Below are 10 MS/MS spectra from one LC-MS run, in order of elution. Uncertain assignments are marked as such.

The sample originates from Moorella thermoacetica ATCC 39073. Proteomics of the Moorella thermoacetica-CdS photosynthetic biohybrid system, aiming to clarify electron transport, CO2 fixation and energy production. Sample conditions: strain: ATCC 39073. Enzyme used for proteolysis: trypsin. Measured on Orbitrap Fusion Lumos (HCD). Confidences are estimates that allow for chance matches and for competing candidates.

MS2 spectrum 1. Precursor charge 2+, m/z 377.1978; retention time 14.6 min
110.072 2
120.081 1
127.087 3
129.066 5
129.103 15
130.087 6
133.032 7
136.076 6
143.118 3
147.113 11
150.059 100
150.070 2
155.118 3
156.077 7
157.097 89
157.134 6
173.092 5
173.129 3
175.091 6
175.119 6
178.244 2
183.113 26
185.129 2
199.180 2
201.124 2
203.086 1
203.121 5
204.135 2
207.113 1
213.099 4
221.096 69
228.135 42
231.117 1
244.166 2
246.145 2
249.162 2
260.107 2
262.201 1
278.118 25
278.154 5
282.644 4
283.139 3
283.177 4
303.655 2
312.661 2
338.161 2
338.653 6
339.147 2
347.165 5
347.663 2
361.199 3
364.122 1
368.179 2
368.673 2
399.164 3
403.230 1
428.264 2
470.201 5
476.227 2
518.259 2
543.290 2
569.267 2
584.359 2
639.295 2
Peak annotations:
imm(H): 110.072
y1: 156.077
a2: 157.134
b2: 185.129
y2: 213.099
y4: 399.164
y5: 470.201
y6: 569.267
Call: ALVAGEGH
Match probability: 60%
Other contenders: none of these, probability 40%

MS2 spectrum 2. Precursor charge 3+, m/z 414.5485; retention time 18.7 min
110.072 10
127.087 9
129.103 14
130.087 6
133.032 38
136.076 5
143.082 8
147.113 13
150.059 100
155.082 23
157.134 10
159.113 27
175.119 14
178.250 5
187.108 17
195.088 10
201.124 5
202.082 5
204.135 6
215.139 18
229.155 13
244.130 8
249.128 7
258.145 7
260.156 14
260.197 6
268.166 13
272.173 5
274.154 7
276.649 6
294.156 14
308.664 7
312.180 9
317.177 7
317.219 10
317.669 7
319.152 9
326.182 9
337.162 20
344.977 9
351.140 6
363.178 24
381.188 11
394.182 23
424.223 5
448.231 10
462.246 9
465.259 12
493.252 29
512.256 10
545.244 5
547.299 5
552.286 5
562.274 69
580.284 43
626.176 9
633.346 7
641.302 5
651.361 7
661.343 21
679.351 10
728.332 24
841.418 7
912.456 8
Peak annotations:
imm(H): 110.072
b2: 143.082
y1: 175.119
y2: 312.180
y4: 512.256
y5: 641.302
y6: 728.332
y7: 841.418
y8: 912.456
Call: AASVALSEAEHR at M+1
Match probability: 90%

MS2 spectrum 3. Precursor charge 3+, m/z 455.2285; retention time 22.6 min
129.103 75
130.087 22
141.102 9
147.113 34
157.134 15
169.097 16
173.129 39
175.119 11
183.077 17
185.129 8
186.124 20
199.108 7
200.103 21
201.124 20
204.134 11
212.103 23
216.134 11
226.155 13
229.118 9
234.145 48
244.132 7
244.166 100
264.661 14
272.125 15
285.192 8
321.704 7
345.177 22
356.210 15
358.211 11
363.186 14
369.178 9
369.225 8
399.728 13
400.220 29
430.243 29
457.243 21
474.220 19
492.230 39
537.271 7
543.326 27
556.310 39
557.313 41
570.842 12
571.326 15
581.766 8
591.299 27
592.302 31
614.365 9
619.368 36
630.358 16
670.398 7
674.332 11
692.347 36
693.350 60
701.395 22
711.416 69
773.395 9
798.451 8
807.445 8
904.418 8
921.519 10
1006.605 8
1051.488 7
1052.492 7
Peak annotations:
y1-H2O: 129.103
y1-NH3: 130.087
y1: 147.113
a2: 157.134
b2: 185.129
a3: 285.192
y5: 537.271
y10-NH3++: 581.766
y6: 674.332
y8: 904.418
y9: 1051.488
y9 isotope: 1052.492
Call: IAQFTEHTSAMK
Match probability: 85%
Other contenders: none of these, probability 15%

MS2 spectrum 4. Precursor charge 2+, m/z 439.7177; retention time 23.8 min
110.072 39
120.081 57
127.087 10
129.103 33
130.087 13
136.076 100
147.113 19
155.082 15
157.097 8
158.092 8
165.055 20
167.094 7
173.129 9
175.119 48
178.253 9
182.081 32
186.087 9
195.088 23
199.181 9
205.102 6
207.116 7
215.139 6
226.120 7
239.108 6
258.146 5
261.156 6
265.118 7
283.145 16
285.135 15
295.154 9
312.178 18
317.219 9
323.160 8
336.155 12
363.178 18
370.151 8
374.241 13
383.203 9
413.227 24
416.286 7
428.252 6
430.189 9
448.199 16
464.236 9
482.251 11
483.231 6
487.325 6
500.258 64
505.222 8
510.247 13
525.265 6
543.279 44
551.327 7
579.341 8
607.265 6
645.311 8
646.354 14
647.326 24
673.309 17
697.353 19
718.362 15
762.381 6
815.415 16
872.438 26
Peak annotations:
imm(Y): 136.076
y1: 182.081
y3: 336.155
b4: 428.252
b5-H2O: 525.265
b5: 543.279
b7: 697.353
Call: KLDADPGY
Match probability: 35%
Other contenders: none of these, probability 65%

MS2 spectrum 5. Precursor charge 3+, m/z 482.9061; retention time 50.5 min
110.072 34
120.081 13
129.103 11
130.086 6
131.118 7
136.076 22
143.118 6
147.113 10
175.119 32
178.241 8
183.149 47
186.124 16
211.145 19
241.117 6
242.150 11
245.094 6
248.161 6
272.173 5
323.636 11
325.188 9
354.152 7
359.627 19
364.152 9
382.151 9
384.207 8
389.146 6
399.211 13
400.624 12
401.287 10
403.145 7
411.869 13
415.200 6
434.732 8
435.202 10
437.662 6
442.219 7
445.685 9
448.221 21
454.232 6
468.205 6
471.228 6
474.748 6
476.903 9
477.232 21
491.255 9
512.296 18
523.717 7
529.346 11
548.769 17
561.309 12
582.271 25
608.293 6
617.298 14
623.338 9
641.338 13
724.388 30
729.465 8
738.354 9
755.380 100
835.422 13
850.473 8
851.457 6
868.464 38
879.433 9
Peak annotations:
imm(H): 110.072
y1: 175.119
a2: 186.124
b6++: 359.627
y3: 401.287
b7++: 403.145
y10+++: 411.869
p-H2O+++: 476.903
p-NH3+++: 477.232
y8++: 491.255
b9++: 523.717
y4: 529.346
y9++: 548.769
y10-H2O++: 608.293
y10++: 617.298
y6: 729.465
Call: NVHDVDSLQLIR and a calcium ion in place of two protons (+37.947 Da), position not fixed by the fragments
Match probability: 90%

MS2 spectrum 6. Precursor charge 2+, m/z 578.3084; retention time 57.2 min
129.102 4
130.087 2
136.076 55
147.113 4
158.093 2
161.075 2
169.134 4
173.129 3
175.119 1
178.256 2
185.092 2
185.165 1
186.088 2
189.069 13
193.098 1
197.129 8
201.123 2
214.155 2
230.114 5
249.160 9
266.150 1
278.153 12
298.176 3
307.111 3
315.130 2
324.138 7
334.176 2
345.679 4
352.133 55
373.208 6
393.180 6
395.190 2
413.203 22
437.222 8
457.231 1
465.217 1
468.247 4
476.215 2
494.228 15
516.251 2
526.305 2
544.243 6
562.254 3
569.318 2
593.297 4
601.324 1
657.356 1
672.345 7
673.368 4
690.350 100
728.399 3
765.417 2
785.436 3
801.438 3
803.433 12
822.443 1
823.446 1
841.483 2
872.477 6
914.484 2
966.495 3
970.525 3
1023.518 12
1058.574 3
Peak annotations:
y1-H2O: 129.102
y1-NH3: 130.087
imm(Y): 136.076
y1: 147.113
a2: 158.093
b2: 186.088
b3: 315.130
y5: 657.356
y6: 728.399
y7: 841.483
y8: 970.525
Call: NAEIAYLAYK
Match probability: 60%
Other contenders: none of these, probability 40%

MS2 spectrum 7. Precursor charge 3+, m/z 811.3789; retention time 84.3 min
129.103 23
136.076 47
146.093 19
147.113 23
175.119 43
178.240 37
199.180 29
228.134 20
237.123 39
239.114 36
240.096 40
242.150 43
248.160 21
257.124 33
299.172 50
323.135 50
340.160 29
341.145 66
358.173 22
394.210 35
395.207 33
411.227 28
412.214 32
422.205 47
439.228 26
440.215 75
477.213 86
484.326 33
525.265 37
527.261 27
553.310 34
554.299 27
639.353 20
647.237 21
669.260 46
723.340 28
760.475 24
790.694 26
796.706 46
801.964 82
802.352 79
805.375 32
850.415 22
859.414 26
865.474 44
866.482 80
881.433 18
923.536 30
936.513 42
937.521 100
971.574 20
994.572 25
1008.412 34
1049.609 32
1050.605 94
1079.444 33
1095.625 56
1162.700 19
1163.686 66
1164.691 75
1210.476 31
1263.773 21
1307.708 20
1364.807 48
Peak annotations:
imm(Y): 136.076
y1: 175.119
a2: 237.123
y4: 484.326
b12++: 669.260
y19+++: 723.340
y6: 760.475
p-H2O+++: 805.375
y7: 923.536
y8: 994.572
y9: 1095.625
y11: 1307.708
Call: TYGPDHPVGYPDTAYYLPVIR, carrying a calcium ion in place of two protons (+37.947 Da) at an undetermined site
Match probability: 40%
Other contenders: none of these, probability 60%

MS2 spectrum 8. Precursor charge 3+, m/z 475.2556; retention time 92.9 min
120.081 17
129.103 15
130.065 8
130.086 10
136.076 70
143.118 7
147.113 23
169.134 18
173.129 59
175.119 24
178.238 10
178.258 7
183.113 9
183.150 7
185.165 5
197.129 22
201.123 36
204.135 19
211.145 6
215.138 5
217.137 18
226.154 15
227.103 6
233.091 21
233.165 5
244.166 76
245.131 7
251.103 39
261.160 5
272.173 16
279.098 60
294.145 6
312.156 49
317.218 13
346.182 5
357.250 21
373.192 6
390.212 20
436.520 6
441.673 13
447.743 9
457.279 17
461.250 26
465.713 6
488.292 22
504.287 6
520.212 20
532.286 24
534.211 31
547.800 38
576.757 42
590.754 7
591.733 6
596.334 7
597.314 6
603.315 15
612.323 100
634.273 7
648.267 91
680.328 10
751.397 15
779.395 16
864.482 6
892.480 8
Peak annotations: no ion series assigned
Call: no peptide assigned

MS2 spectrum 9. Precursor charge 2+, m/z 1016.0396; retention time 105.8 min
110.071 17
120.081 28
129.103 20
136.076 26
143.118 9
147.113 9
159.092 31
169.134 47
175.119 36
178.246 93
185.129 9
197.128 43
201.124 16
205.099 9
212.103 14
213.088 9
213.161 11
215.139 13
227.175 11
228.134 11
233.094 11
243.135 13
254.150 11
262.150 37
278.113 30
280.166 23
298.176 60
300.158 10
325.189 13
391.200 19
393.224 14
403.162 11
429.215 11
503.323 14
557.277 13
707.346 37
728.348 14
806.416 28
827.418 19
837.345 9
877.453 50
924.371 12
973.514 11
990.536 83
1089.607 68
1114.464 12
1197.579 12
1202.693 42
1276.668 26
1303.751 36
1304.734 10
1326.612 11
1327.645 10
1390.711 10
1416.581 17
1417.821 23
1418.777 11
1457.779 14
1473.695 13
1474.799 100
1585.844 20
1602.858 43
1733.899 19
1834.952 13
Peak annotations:
imm(F): 120.081
a2: 169.134
y1: 175.119
LA internal: 185.129
b2: 197.128
VT internal: 201.124
TM-CO internal: 205.099
LV internal: 213.161
TL internal: 215.139
TM internal: 233.094
b3-H2O: 280.166
b3: 298.176
y3: 393.224
b4: 429.215
b5: 557.277
y6: 707.346
b7: 728.348
y7: 806.416
y8: 877.453
y9-NH3: 973.514
y9: 990.536
y10: 1089.607
y11: 1202.693
y12: 1303.751
y14-NH3: 1457.779
y14: 1474.799
y15-NH3: 1585.844
y15: 1602.858
y16: 1733.899
y17: 1834.952
Call: PVTMQGNTLVLAVANEFAR
Match probability: 99%

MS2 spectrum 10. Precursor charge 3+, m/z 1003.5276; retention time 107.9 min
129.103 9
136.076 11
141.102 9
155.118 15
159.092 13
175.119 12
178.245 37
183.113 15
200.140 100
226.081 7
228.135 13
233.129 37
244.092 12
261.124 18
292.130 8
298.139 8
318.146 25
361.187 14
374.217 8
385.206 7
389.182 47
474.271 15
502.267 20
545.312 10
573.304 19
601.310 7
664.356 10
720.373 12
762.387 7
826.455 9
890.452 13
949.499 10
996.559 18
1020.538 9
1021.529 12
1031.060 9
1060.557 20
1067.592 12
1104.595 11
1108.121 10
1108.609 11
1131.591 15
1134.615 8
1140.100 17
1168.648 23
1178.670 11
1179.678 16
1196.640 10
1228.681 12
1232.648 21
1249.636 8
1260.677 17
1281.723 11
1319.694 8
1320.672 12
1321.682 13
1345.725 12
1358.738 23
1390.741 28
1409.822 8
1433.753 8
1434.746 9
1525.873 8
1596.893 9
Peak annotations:
imm(Y): 136.076
imm(W): 159.092
y1: 175.119
a2: 200.140
b2: 228.135
y5++: 261.124
YGA internal: 292.130
PYG internal: 318.146
y4: 374.217
PYGA internal: 389.182
y9++: 502.267
PYGAIA internal: 573.304
y13-H2O++: 664.356
y7: 762.387
y8-CH4SO: 826.455
y8: 890.452
y10-CH4SO: 996.559
y19-H2O++: 1021.529
y10: 1060.557
y11-CH4SO: 1067.592
y11: 1131.591
y12-CH4SO: 1168.648
y12: 1232.648
y13-CH4SO: 1281.723
y13: 1345.725
y14-CH4SO: 1409.822
Call: NIPYGAIAFWTLADKLTAGLQQLM[+15.9949]AGAR at M+2
Match probability: 75%
Other contenders: N[+0.9840]IPYGAIAFWTLADKLTAGLQQLM[+15.9949]AGAR at M+1, probability 15%